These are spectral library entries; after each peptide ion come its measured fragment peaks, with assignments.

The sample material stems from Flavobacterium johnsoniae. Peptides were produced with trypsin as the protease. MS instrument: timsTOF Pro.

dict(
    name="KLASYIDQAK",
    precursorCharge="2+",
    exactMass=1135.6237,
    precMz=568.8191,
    peaks=[(196.949, 23), (284.158, 46), (311.172, 25), (313.220, 38, "b(3)"), (313.231, 21), (328.197, 30, "y(3)-H2O"), (364.186, 14, "SYI internal"), (400.248, 12, "b(4)"), (415.212, 19), (421.212, 19), (439.217, 32, "y(8)-H2O++"), (461.240, 71, "y(4)"), (462.227, 19), (492.200, 21), (519.341, 14), (520.243, 16, "YIDQ internal"), (536.326, 36), (546.259, 12), (550.230, 19), (550.252, 15), (551.248, 15), (560.310, 38, "prec-NH3++"), (560.331, 24), (560.820, 53), (562.312, 40), (571.316, 88), (574.311, 82, "y(5)"), (583.245, 20), (589.215, 20), (620.256, 13), (644.340, 17), (659.385, 25, "b(6)-NH3"), (677.388, 14), (704.333, 21), (718.345, 16), (733.354, 12), (737.369, 17, "y(6)"), (738.384, 41), (791.389, 13), (791.432, 13, "b(7)"), (792.409, 11), (806.400, 11, "y(7)-H2O"), (808.441, 32), (821.462, 17), (824.414, 29, "y(7)"), (825.423, 44), (825.461, 19), (828.416, 16), (859.424, 14), (877.441, 25, "y(8)-H2O"), (879.436, 15), (895.029, 18), (895.452, 266, "y(8)"), (895.508, 21), (919.499, 24, "b(8)"), (920.491, 18), (921.466, 13), (990.529, 13, "b(9)"), (991.516, 14, "y(9)-NH3"), (1008.534, 329, "y(9)"), (1136.629, 999, "prec")]
)
Conf.: secure

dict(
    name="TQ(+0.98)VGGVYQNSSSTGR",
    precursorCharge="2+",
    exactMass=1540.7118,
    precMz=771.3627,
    peaks=[(226.117, 31), (230.111, 72), (231.098, 202, "b(2)"), (284.156, 32), (285.190, 35), (329.199, 37), (330.168, 37, "b(3)"), (387.187, 54, "b(4)"), (398.207, 44), (414.238, 38), (417.215, 34), (426.199, 143, "b(5)-H2O"), (452.248, 36), (453.208, 36), (465.200, 50), (467.655, 32), (477.251, 34), (507.253, 85, "y(5)"), (514.226, 41), (515.281, 145, "a(6)"), (524.283, 47), (525.266, 138, "b(6)-H2O"), (542.280, 39), (543.272, 258, "b(6)"), (555.017, 37), (569.760, 39, "y(11)-NH3++"), (576.272, 32, "y(6)-H2O"), (589.276, 32), (594.288, 147, "y(6)"), (606.789, 80, "y(12)++"), (607.272, 54), (611.790, 61), (628.188, 30), (647.803, 81, "y(13)-NH3++"), (656.319, 321, "y(13)++"), (657.823, 250), (668.303, 41), (678.353, 40), (702.825, 44), (706.345, 32, "b(7)"), (708.328, 232, "y(7)"), (710.337, 81), (745.354, 39), (752.795, 34), (755.213, 43), (773.343, 123), (834.388, 50, "b(8)"), (836.389, 219, "y(8)"), (838.391, 38), (839.423, 30), (857.383, 36), (936.394, 34), (965.413, 33), (999.446, 321, "y(9)"), (999.530, 31), (1000.432, 204), (1038.476, 39), (1098.518, 140, "y(10)"), (1122.522, 38, "b(11)"), (1155.543, 85, "y(11)"), (1212.553, 835, "y(12)"), (1311.631, 629, "y(13)"), (1523.694, 273), (1541.723, 999, "prec")]
)
Conf.: probable

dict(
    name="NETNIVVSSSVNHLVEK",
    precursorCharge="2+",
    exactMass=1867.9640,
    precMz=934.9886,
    peaks=[(244.093, 25, "b(2)"), (259.137, 12), (337.182, 13), (346.141, 23), (355.126, 25), (374.138, 20), (437.234, 11), (441.165, 35, "b(4)-H2O"), (442.175, 13), (443.225, 11), (464.227, 11), (488.312, 12, "y(4)"), (509.236, 15), (527.245, 12), (528.307, 13), (537.247, 15), (538.213, 14), (540.228, 13), (540.276, 11), (546.266, 12), (551.281, 14), (555.244, 12, "b(5)-NH3"), (557.246, 16), (567.279, 12), (572.264, 134, "b(5)"), (593.292, 14), (625.369, 13, "y(5)"), (625.393, 12), (654.308, 40, "b(6)-NH3"), (658.311, 12), (671.330, 79, "b(6)"), (673.335, 11), (675.428, 17), (739.403, 48, "y(6)"), (743.414, 14), (744.286, 13), (753.371, 25, "b(7)-NH3"), (770.404, 38, "b(7)"), (814.392, 21), (825.451, 12), (827.386, 11), (857.448, 11, "b(8)"), (860.448, 11), (863.430, 15), (877.976, 12, "y(16)++"), (923.496, 14), (925.513, 19, "y(8)"), (926.522, 19, "y(8) 13C"), (1012.513, 12), (1013.551, 16), (1022.560, 14), (1099.569, 131, "y(10)"), (1150.653, 15), (1198.639, 51, "y(11)"), (1297.709, 17, "y(12)"), (1298.700, 17), (1851.955, 69), (1868.970, 999, "prec")]
)
Conf.: secure